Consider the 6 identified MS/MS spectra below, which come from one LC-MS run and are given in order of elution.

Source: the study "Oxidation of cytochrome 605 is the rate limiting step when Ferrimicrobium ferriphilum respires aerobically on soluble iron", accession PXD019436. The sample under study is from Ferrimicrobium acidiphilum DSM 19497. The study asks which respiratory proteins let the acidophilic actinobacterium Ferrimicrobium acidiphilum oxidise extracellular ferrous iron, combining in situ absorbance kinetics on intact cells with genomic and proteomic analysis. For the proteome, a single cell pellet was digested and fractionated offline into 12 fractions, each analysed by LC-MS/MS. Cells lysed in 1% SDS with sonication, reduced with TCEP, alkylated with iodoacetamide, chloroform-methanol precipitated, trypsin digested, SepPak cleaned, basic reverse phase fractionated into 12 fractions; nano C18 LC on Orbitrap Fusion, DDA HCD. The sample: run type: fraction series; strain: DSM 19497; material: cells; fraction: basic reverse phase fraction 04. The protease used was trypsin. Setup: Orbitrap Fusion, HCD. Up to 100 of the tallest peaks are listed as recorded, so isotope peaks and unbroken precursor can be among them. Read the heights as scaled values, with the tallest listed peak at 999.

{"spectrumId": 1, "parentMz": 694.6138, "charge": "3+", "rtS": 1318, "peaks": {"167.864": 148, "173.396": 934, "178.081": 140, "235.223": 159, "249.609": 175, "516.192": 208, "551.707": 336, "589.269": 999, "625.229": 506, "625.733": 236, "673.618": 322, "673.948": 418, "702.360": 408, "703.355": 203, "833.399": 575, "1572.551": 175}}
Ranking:
1. SC(+57.02)AHGVC(+57.02)GSDAM(+15.99)MINGENR	90%
Precursor mass error: +0.6 ppm | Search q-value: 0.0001 | From protein: Fumarate reductase iron-sulfur subunit (sdhB, A0A0D8FTF3) | Order taken from the database: S1-D10, N15-R19
Peak labels: 516.192 b10^2, 551.707 b11^2, 589.269 y5, 625.229 b12^2, 625.733 b12^2 13C, 702.360 y6, 833.399 y7

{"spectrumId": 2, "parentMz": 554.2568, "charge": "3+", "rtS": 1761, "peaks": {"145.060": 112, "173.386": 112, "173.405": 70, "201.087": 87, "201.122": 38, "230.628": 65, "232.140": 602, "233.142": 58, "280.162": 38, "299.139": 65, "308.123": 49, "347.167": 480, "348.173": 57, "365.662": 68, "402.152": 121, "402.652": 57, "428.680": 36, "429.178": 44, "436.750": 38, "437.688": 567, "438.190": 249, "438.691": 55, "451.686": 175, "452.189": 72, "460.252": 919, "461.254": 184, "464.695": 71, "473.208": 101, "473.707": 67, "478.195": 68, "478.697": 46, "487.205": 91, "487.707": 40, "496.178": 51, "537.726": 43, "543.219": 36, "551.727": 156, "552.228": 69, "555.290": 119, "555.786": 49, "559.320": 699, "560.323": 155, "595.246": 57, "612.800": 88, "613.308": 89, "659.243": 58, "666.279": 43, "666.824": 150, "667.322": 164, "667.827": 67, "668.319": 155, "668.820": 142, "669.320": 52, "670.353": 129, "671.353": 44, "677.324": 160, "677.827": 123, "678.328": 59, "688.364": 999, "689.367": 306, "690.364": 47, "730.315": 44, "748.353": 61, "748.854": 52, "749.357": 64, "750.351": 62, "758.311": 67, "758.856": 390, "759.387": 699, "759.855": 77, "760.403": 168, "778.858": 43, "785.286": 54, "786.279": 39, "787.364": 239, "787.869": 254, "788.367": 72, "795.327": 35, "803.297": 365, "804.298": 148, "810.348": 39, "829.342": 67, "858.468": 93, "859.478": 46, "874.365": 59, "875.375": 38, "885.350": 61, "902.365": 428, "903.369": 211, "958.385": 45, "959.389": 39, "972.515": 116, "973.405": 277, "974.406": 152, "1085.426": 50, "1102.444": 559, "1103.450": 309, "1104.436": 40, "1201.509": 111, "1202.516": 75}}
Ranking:
1. SGYEDHNVAEVLDGR	99%
Precursor mass error: -0.2 ppm | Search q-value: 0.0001 | From protein: Peptide chain release factor 2 (prfB, A0A0D8FUY5) | Order taken from the database: D5-H6, G14-R15
Peak labels: 145.060 b2, 201.087 internal AE, 230.628 y4^2, 232.140 y2, 233.142 y2 13C, 280.162 y5^2, 308.123 b3, 347.167 y3, 348.173 y3 13C, 402.152 b7^2, 402.652 b7^2 13C, 451.686 b8^2, 452.189 b8^2 13C, 460.252 y4, 461.254 y4 13C, 478.195 b9-H2O^2, 478.697 b9-H2O^2 13C, 487.205 b9^2, 487.707 b9^2 13C, 496.178 internal EDHN, 543.219 b10-NH3^2, 551.727 b10^2, 552.228 b10^2 13C, 559.320 y5, 560.323 y5 13C, 612.800 y11^2, 670.353 y6-H2O, 671.353 y6-H2O 13C, 677.324 y12^2, 677.827 y12^2 13C, 678.328 y12^2 13C2, 688.364 y6, 689.367 y6 13C, 690.364 y6 13C2, 750.351 y13-NH3^2, 758.856 y13^2, 778.858 y14-NH3^2, 785.286 b7-H2O, 786.279 b7-NH3, 787.364 y14^2, 787.869 y14^2 13C, 788.367 y14^2 13C2, 803.297 b7, 804.298 b7 13C, 858.468 y8, 859.478 y8 13C, 874.365 a8, 875.375 a8 13C, 902.365 b8, 903.369 b8 13C, 972.515 y9, 973.405 b9, 974.406 b9 13C, 1085.426 b10-NH3, 1102.444 b10, 1103.450 b10 13C, 1201.509 b11, 1202.516 b11 13C

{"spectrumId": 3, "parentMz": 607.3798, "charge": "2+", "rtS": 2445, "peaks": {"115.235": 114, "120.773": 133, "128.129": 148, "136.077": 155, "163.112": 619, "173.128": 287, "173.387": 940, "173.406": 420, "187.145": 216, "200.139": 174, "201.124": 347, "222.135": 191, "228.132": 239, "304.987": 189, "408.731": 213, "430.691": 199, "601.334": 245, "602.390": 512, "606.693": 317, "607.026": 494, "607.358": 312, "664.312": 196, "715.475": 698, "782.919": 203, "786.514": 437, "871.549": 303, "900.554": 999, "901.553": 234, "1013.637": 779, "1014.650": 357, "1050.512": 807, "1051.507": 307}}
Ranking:
1. VTLNALLTGAIK	90%
Precursor mass error: +0.7 ppm | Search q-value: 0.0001 | From protein: Putative 2-aminoethylphosphonate-binding periplasmic protein (phnS, A0A0D8FUI5) | Order taken from the database: V1-T2, L7-K12
Peak labels: 173.128 a2, 201.124 b2, 602.390 y6, 715.475 y7, 786.514 y8, 900.554 y9, 901.553 y9 13C, 1013.637 y10

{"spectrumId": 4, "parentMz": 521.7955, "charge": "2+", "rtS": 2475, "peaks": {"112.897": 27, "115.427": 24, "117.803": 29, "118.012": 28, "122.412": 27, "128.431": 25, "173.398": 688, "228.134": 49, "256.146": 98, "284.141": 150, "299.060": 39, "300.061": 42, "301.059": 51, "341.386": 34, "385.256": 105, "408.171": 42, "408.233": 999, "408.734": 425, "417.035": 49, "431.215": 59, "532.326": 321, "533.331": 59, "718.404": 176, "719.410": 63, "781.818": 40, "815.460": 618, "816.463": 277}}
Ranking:
1. AGVPWFPLR	99%
Precursor mass error: +0.4 ppm | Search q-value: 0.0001 | From protein: Uncharacterized protein (FEAC_25860, A0A0D8FRA9) | Order taken from the database: A1-V3, P7-R9
Peak labels: 228.134 b3, 256.146 internal PW-CO, 284.141 internal PW, 385.256 y3, 408.233 y6^2, 408.734 y6^2 13C, 532.326 y4, 533.331 y4 13C, 718.404 y5, 719.410 y5 13C, 815.460 y6, 816.463 y6 13C

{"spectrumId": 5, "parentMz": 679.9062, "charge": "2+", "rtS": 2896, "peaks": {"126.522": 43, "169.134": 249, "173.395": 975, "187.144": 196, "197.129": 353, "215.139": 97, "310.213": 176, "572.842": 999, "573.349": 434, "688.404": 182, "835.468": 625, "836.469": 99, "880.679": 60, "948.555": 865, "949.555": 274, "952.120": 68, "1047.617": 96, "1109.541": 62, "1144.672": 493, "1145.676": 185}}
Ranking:
1. TLPVIFDIATLR	90%
Precursor mass error: +0.7 ppm | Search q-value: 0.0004 | From protein: Uncharacterized protein (FEAC_30370, A0A0D8FPM5) | Order taken from the database: T1-L2, D7-R12
Peak labels: 187.144 a2, 197.129 b2-H2O, 215.139 b2, 310.213 internal LPV, 572.842 y10^2, 573.349 y10^2 13C, 688.404 y6, 835.468 y7, 836.469 y7 13C, 948.555 y8, 949.555 y8 13C, 1047.617 y9, 1144.672 y10, 1145.676 y10 13C

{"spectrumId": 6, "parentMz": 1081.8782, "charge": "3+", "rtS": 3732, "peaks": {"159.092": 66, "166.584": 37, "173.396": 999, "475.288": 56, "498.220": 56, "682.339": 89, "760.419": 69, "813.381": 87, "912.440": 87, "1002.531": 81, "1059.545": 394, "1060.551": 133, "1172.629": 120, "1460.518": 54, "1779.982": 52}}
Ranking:
1. DPADVLAMVADTEPTWVFLLGGNAGEVLGASK	90%
Precursor mass error: -1.3 ppm | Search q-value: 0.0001 | From protein: Glycerol-3-phosphate responsive antiterminator (FEAC_21430, A0A0D8FV75) | Order taken from the database: D1-V5, L6-A7, A10-L19, G22-A24, G25-V27, L28-K32
Peak labels: 159.092 imm. W, 475.288 y5, 498.220 b5, 682.339 b7, 760.419 y8, 813.381 b8, 912.440 b9, 1002.531 y11, 1059.545 y12, 1060.551 y12 13C, 1172.629 y13